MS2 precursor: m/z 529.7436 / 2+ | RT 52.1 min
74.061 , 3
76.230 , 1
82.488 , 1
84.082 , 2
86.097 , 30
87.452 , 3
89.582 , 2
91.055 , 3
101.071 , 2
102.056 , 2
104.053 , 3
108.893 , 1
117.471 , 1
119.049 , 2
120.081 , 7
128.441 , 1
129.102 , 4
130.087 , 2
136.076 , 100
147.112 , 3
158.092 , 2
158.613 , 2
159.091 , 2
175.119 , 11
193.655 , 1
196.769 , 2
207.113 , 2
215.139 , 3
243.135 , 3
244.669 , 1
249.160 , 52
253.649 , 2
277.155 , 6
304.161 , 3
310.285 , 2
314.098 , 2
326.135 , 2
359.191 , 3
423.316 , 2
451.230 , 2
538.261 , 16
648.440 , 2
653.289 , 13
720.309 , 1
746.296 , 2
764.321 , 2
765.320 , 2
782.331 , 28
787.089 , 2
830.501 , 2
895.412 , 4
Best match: YLEDSFER, very high
PTMs: none
Monoisotopic mass: 1057.4716 Da
Mass error: +1.0 ppm
Explained intensity: 81%
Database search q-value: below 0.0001
Observed mass: 1057.473 Da
Order not fixed by the main ion series: none
Ions assigned: immonium L/I 86.097, immonium E 102.056, immonium F 120.081, immonium Y 136.076, y1-NH3 158.092, y1 175.119, internal LE-CO 215.139, internal LE 243.135, a2 249.160, b2 277.155, y2 304.161, y3 451.230, y4 538.261, y5 653.289, y6-H2O 764.321, y6 782.331, y7 895.412

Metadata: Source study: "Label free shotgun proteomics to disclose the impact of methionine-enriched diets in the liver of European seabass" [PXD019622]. The biological source of the sample is Dicentrarchus labrax. Conditions of this sample: material: liver; time: 85 days of feeding. Digestion was done with trypsin. Instrument used: Q Exactive.